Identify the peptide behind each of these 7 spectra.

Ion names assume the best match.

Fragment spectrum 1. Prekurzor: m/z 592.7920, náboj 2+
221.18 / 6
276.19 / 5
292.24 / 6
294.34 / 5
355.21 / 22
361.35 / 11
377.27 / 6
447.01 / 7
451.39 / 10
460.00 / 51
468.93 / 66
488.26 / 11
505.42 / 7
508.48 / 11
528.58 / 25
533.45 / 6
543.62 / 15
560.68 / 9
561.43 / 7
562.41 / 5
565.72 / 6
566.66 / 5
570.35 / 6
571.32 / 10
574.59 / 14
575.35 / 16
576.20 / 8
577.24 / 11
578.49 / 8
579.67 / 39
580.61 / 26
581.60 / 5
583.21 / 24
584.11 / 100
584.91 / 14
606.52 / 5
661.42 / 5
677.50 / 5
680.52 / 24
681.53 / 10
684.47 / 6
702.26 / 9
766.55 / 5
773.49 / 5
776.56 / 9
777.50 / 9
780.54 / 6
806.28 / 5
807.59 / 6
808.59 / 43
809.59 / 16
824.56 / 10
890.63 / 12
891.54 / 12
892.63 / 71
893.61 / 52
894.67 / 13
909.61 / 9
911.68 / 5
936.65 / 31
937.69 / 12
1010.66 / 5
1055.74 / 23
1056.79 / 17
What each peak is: y3 +SVR 361.35 | y4 +M(+15.99) 508.48 | y5 +A 579.67 | y6 +T 680.52 | y7 +Q 808.59 | y8 +Q 936.65 | y8²⁺ 468.93 | b3 +TFQ 377.27 | b4 +Q 505.42 | b5 +T 606.52 | b6 +A 677.50 | b7 +M(+15.99) 824.56 | b8 +S 911.68 | b9 +V 1010.66 | y8-H2O²⁺ 460.00 | b4-NH3 488.26 | b7-NH3 807.59 | a2 221.18 | a5 578.49 | prec-H2O²⁺ 584.11 | y6 13C 681.53 | y7 13C 809.59 | y8 13C 937.69
Putative IDs: {"TFQQTAM(+15.99)SVR": "confident, 99%"}
Error: +3.3 ppm
Matched intensity: 48%
Bonds covered: 8 of 9
Neutral mass: 1183.569 Da

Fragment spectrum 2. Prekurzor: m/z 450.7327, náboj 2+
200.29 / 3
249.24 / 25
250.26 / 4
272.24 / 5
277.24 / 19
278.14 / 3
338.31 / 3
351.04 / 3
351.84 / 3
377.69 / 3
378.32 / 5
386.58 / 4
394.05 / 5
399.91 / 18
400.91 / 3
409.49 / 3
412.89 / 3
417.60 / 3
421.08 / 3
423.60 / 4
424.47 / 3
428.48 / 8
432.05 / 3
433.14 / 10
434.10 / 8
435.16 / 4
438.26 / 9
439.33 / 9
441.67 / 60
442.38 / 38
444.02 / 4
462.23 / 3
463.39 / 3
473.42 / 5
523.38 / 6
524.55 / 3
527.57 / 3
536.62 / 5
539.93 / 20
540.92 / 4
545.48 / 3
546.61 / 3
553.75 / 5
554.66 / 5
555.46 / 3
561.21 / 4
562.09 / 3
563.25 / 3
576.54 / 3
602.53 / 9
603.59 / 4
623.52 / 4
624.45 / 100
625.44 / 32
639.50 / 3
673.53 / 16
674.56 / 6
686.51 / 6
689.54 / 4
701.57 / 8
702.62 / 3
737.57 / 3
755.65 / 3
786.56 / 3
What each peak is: y2 +YR 338.31 | y4 +NA 523.38 | y5 +T 624.45 | y6 +I 737.57 | b2 +YI 277.24 | b3 +T 378.32 | b5 +NA 563.25 | a2 249.24 | prec-H2O²⁺ 441.67 | y4 13C 524.55 | y5 13C 625.44
Putative IDs: {"YITNAYR": "fairly confident, 90%"}
Error: +0.8 ppm
Matched intensity: 46%
Bonds covered: 4 of 6
Neutral mass: 899.451 Da

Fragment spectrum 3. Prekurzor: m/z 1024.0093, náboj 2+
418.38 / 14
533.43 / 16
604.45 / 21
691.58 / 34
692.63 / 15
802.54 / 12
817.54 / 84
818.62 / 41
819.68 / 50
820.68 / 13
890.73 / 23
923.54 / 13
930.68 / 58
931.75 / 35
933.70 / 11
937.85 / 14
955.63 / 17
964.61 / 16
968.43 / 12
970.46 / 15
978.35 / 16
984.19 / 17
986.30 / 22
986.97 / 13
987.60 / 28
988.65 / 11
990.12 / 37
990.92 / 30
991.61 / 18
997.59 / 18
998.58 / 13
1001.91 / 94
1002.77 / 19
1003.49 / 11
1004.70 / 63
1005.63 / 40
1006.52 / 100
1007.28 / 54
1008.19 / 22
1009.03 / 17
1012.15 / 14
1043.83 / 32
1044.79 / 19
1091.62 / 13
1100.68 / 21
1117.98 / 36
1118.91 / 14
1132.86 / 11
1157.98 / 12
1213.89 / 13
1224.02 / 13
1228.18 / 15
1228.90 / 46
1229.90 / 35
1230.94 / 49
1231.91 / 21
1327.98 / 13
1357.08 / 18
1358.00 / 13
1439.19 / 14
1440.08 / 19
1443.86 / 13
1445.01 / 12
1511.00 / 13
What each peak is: y4 418.38 | y5 +D 533.43 | y6 +A 604.45 | y7 +S 691.58 | y8 +Q 819.68 | y9 +A 890.73 | y10 +N 1004.70 | y11 +L 1117.98 | y12 +L 1230.94 | b7 817.54 | b8 +L 930.68 | b9 +L 1043.83 | b10 +N 1157.98 | b11 +A 1228.90 | b12 +Q 1357.08 | b13 +S 1443.86 | y12-NH3 1213.89 | y7 13C 692.63 | b7 13C 818.62 | y8 13C 820.68 | b8 13C 931.75 | y10 13C 1005.63 | b9 13C 1044.79 | y11 13C 1118.91 | b11 13C 1229.90 | y12 13C 1231.91 | b12 13C 1358.00 | b13 13C 1445.01
Putative IDs: {"(+42.01)-AM(+15.99)EVTQVLLNAQSADGSVR": "confident, 99%"}
Error: -0.5 ppm
Matched intensity: 51%
Bonds covered: 9 of 18
Neutral mass: 2046.004 Da

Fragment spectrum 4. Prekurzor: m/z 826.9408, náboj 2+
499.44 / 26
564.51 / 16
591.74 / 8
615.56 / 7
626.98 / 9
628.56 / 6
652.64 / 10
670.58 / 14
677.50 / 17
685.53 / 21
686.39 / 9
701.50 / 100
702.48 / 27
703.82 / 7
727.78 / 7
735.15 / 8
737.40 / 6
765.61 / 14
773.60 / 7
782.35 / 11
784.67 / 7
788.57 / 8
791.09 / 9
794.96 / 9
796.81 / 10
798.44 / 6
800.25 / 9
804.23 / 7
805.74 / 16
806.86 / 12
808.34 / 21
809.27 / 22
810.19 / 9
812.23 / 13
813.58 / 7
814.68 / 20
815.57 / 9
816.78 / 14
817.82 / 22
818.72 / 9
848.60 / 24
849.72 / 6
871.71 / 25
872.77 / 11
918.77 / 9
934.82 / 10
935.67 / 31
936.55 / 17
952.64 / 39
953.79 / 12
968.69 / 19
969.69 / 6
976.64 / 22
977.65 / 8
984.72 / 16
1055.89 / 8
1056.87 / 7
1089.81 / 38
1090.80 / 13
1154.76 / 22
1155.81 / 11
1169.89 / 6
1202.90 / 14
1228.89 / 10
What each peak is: y4 499.44 | y5 +E 628.56 | y6 +G 685.53 | y7 +Y 848.60 | y8 +Q 976.64 | y9 +L 1089.81 | y10 +L 1202.90 | y11²⁺ +H 670.58 | y12²⁺ +E 735.15 | b5 564.51 | b6 +L 677.50 | b7 +Q 805.74 | b8 +Y 968.69 | b10 +GE 1154.76 | b7-NH3 788.57 | y6 13C 686.39 | y7 13C 849.72 | b8 13C 969.69 | y8 13C 977.65 | y9 13C 1090.80 | b10 13C 1155.81
Putative IDs: {"ALEHLLQYGEPNIR": "confident, 99%"}
Error: -0.7 ppm
Matched intensity: 34%
Bonds covered: 9 of 13
Neutral mass: 1651.867 Da

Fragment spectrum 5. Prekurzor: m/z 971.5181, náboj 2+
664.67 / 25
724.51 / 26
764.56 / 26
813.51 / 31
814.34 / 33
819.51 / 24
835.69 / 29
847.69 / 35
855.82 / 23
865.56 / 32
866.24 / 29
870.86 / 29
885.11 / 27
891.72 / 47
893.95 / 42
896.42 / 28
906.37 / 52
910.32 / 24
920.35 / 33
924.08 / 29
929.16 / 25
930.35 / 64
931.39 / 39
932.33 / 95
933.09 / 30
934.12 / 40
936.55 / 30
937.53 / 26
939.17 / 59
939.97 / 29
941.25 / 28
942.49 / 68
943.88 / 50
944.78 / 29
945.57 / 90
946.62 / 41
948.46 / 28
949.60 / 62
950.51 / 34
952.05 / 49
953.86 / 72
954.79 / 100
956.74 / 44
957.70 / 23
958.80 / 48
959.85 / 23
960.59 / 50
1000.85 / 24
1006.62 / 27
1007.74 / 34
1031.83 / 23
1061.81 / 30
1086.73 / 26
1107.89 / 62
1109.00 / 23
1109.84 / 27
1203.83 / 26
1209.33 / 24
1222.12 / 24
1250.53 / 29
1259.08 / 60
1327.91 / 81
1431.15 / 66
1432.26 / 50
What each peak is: y6 664.67 | y9 +GGL 891.72 | y10 +D 1006.62 | y11 +T 1107.89 | y14 +PLL 1431.15 | y18²⁺ 893.95 | b9 835.69 | y12-NH3 1203.83 | y11 13C 1109.00 | y14 13C 1432.26
Putative IDs: {"VGGPSNPLLTDGGLSTTISR": "fairly confident, 90%"}
Error: +2.5 ppm
Matched intensity: 16%
Bonds covered: 6 of 19
Neutral mass: 1941.022 Da

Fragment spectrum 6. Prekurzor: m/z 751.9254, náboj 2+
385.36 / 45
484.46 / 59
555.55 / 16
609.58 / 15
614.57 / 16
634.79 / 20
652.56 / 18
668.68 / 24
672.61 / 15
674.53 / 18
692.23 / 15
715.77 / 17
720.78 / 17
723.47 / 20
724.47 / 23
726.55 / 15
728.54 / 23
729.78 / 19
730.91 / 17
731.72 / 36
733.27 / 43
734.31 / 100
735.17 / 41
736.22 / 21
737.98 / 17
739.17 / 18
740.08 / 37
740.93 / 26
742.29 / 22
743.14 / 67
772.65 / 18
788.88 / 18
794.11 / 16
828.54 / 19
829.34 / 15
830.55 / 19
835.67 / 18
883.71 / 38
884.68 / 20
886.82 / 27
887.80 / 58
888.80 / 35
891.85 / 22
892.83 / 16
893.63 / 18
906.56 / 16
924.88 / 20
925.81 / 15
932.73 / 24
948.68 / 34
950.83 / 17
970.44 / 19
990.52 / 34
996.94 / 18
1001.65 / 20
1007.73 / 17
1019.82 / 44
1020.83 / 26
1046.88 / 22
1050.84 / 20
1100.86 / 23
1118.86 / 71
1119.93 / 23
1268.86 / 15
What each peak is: y3 +PLR 385.36 | y4 +V 484.46 | y5 +A 555.55 | y6 +L 668.68 | y9 +GAS 883.71 | y10 +L 996.94 | b8 835.67 | b9 +L 948.68 | b10 +A 1019.82 | b11 +V 1118.86 | b10-H2O 1001.65 | b11-H2O 1100.86 | prec-H2O²⁺ 743.14 | y9 13C 884.68 | b10 13C 1020.83 | b11 13C 1119.93
Putative IDs: {"MFDILGASLAVPLR": "fairly confident, 90%"}
Error: +2.4 ppm
Matched intensity: 33%
Bonds covered: 6 of 13
Neutral mass: 1501.836 Da

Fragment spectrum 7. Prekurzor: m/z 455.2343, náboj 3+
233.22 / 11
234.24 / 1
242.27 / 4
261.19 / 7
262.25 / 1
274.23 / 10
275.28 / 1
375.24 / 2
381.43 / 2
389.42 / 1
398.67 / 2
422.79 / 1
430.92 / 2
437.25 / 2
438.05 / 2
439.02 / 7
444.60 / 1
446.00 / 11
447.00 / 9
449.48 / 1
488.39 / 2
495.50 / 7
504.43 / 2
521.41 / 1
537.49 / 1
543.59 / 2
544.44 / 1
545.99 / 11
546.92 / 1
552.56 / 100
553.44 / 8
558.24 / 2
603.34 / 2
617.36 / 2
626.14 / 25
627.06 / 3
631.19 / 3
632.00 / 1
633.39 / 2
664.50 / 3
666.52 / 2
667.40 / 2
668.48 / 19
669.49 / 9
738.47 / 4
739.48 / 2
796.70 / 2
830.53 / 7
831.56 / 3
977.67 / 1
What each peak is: y2 +VR 274.23 | y4 +DD 504.43 | y7²⁺ +DKE 439.02 | y8²⁺ +L 495.50 | y9²⁺ +N 552.56 | y10²⁺ +F 626.14 | b2 +LF 261.19 | b5 +NLD 603.34 | b9²⁺ 545.99 | a2 233.22
Putative IDs: {"LFNLDKEDDVR": "confident, 99%"}
Error: +2.3 ppm
Matched intensity: 58%
Bonds covered: 7 of 10
Neutral mass: 1362.681 Da

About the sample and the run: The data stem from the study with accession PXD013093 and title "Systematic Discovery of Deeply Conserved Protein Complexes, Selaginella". The sample was obtained from Selaginella moellendorffii. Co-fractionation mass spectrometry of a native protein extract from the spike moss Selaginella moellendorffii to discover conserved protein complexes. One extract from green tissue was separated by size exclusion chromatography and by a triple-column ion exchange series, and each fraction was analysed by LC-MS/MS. Digestion: trypsin. Analysis was carried out on Orbitrap Fusion Lumos. Low-resolution MS/MS; allow 0.5 m/z on fragment masses.